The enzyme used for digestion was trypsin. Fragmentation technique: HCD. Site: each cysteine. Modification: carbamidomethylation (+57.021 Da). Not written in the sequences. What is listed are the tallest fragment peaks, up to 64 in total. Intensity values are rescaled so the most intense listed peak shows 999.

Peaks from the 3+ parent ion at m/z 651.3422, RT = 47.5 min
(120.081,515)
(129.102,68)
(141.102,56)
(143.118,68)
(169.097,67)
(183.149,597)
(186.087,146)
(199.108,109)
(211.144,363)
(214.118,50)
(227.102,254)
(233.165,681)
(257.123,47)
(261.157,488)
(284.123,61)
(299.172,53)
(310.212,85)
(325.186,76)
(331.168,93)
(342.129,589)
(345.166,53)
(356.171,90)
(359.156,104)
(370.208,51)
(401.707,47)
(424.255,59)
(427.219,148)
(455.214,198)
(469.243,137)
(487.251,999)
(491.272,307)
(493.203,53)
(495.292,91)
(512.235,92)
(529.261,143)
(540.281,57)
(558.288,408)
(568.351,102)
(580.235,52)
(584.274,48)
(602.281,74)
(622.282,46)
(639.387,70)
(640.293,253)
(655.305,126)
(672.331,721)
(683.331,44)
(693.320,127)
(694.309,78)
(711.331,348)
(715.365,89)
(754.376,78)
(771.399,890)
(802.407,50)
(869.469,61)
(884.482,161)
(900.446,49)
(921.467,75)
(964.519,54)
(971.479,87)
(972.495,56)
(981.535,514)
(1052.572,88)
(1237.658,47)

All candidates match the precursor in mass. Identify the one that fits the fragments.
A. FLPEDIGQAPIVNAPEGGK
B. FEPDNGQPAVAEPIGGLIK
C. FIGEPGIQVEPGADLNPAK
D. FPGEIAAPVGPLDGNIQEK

A, namely FLPEDIGQAPIVNAPEGGK.

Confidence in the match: high
Marked peaks: 120.081 = immonium F, 129.102 = y1-18, 141.102 = int. AP-28, 169.097 = int. AP, 183.149 = int. LP-28, 186.087 = int. GQ, 199.108 = int. PE-28, 211.144 = int. LP, 214.118 = int. VN, 227.102 = int. PE, 233.165 = a2, 257.123 = int. GQA, 261.157 = b2, 284.123 = int. PEG, 299.172 = int. IGQ, 310.212 = int. PIV, 342.129 = int. PED, 370.208 = int. IGQA, 424.255 = int. PIVN, 455.214 = int. LPED, 469.243 = b4-18, 487.251 = b4, 491.272 = y10(2+), 495.292 = int. PIVNA, 512.235 = int. PEDIG, 540.281 = y6-18, 558.288 = y6, 584.274 = b5-18, 602.281 = b5, 640.293 = int. PEDIGQ, 655.305 = y7-17, 672.331 = y7, 715.365 = b6, 754.376 = b7-18, 771.399 = y8, 884.482 = y9, 900.446 = b8, 971.479 = b9, 981.535 = y10, 1052.572 = y11, 1237.658 = y13